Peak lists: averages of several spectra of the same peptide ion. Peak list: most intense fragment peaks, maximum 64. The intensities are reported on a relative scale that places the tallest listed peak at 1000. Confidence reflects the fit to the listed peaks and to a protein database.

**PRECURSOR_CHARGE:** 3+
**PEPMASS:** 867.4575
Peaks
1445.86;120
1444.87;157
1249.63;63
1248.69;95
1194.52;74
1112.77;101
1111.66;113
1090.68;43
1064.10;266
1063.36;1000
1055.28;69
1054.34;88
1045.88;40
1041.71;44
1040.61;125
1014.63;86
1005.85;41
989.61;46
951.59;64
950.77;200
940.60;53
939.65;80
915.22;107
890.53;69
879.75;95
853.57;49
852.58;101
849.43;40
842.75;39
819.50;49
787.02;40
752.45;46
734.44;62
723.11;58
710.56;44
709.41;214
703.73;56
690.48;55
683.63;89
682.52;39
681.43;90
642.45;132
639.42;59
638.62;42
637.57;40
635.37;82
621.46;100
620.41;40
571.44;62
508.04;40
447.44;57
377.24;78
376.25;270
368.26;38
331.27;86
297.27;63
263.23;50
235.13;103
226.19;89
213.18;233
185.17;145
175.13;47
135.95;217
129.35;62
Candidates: {"LVYVPQAAGQ(deam)QPVHATSPLPQQGGR": "low", "LVYVPQAAGQQ(deam)PVHATSPLPQQGGR": "very low", "LVYVPQ(deam)AAGQQPVHATSPLPQQGGR": "very low"}
Peak identities for the leading candidate:
y1+ +R 175.13
y6+ 642.45
y8+ +PL 852.58
y9+ +S 939.65
y10+ +T 1040.61
y11+ +A 1111.66
y12+ +H 1248.69
y14+ +PV 1444.87
y14++ 723.11
y15++ +Q 787.02
y21++ 1063.36
y21+++ 709.41
b2+ +LV 213.18
b3+ +Y 376.25
a2+ 185.17
a4+ 447.44
b3+ 13C 377.24
y8+ 13C 853.57
y9+ 13C 940.60
y10+ 13C 1041.71
y11+ 13C 1112.77
y12+ 13C 1249.63
y14+ 13C 1445.86

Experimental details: Sample source (organism): Zea mays. Fragmentation: HCD. Low-resolution MS/MS; allow 0.5 m/z on fragment masses.